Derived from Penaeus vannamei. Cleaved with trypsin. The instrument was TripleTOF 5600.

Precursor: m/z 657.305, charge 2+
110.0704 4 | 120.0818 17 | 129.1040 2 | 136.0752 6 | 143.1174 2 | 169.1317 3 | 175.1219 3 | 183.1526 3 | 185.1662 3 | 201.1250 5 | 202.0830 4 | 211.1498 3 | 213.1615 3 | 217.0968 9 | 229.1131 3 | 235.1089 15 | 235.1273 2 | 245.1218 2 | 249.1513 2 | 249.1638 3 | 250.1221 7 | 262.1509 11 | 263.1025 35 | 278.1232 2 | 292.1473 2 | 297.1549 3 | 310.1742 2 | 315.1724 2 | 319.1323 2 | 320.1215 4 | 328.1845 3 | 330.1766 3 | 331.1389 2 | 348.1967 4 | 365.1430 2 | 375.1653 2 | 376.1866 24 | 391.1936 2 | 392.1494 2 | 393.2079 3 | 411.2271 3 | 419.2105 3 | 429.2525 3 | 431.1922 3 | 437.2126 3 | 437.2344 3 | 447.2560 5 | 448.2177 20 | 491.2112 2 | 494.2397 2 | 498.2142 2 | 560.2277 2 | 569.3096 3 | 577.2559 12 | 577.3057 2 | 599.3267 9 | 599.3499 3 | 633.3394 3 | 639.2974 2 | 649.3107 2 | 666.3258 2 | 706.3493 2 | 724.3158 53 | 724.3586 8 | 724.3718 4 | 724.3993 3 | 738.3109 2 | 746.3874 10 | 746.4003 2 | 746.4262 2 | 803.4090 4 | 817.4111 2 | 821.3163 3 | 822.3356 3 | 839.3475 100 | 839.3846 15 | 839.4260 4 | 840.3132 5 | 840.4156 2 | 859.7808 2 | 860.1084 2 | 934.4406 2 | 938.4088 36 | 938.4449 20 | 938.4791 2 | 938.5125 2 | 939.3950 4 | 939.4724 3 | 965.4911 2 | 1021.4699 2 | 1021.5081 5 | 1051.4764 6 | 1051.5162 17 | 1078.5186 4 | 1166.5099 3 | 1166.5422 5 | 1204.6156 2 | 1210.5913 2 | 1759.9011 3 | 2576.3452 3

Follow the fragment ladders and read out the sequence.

Charge 2+ and m/z 657.305 put the neutral mass of the precursor at 1312.595 Da.

The y ions, taken from the C-terminus, build up from water plus a proton (19.018):
y1 175.1219: +156.1041 = R
y2 262.1509: +87.0290 = S
y3 391.1936: +129.0427 = E
y4 448.2177: +57.0241 = G
y5 577.2559: +129.0382 = E
y6 724.3158: +147.0599 = F
y7 839.3475: +115.0317 = D
y8 938.4088: +99.0613 = V
The gap from the last y ion to the whole peptide (MH+) is 375.19, which corresponds to an open gap

b-ion ladder, read starting at the N-terminus, from a single proton (1.007):
b2 263.1025: +262.0952 = possibly D + F, or M + M (order not shown)
b3 376.1866: +113.0841 = L/I

These steps get as far as [262.0952 Da]LVDFEGESR, leaving the gaps open. Any L could be I.

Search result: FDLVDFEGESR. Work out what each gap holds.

Gap 262.0952 -> FD (262.095)
Its calculated mass is 1312.594 Da, and the precursor gives 1312.595.

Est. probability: 0.99
What each peak is: 175.12 is y1, 262.15 is y2, 391.19 is y3, 448.22 is y4, 577.26 is y5, 724.32 is y6, 839.35 is y7, 938.41 is y8, 1051.52 is y9, 1166.54 is y10, 263.10 is b2, 376.19 is b3, 245.12 is y2-NH3, 431.19 is y4-NH3, 560.23 is y5-NH3, 822.34 is y7-NH3, 235.11 is a2, 348.20 is a3, 185.17 is LV-CO internal, 213.16 is LV internal, 328.18 is DLV internal, 491.21 is VDFE internal, 120.08 is immonium F